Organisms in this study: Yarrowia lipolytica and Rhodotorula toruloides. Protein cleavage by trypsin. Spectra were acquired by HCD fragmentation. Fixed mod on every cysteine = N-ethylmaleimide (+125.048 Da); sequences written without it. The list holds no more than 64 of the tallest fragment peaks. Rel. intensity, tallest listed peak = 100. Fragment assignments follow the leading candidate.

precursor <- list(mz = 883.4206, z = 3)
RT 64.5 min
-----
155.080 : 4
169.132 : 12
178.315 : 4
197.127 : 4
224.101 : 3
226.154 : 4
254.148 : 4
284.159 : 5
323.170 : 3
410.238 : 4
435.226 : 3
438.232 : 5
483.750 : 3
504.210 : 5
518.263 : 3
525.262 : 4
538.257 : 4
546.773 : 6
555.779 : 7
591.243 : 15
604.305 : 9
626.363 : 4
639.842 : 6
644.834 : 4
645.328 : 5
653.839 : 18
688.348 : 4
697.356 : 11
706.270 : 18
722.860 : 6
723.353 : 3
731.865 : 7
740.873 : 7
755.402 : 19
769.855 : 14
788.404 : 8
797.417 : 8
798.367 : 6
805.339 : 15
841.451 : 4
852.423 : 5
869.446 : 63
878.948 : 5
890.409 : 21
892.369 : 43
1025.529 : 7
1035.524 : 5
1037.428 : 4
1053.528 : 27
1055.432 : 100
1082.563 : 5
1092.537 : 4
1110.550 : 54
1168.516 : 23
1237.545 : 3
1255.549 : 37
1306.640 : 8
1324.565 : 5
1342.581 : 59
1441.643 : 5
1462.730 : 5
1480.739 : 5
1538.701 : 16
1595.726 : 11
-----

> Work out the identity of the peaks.
155.080: internal GP, 169.132: internal PV-CO, 197.127: internal PV, 254.148: internal GPV, 284.159: internal PVS, 435.226: b8²⁺, 438.232: internal PSGPV, 483.750: b9²⁺, 504.210: y3, 518.263: b10-H2O²⁺, 525.262: internal PSGPVS, 546.773: b11-H2O²⁺, 555.779: b11²⁺, 591.243: y4, 604.305: b12²⁺, 626.363: b6, 644.834: b13-H2O²⁺, 645.328: b13-NH3²⁺, 653.839: b13²⁺, 688.348: b14-H2O²⁺, 697.356: b14²⁺, 706.270: y5, 731.865: b15-H2O²⁺, 740.873: b15²⁺, 755.402: b7, 769.855: y13²⁺, 788.404: b16-H2O²⁺, 797.417: b16²⁺, 798.367: y14²⁺, 805.339: y6, 841.451: a8, 852.423: b8-NH3, 869.446: b8, 878.948: b17²⁺, 890.409: y16²⁺, 892.369: y7, 1025.529: a10, 1035.524: b10-H2O, 1037.428: y8-H2O, 1053.528: b10, 1055.432: y8, 1082.563: a11, 1092.537: b11-H2O, 1110.550: b11, 1168.516: y9, 1237.545: y10-H2O, 1255.549: y10, 1324.565: y11-H2O, 1342.581: y11, 1441.643: y12, 1462.730: b15-H2O, 1480.739: b15, 1538.701: y13, 1595.726: y14

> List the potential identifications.
GLREGLENPSGPVSSIYSVDSCEK
Est. probability: 99%

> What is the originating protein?
Sulfide:quinone oxidoreductase, mitochondrial (Rt10032_c17g5828, A0A511KN89, Rhodotorula toruloides), residues 151 to 174; it is shared, with other genes numbering 2.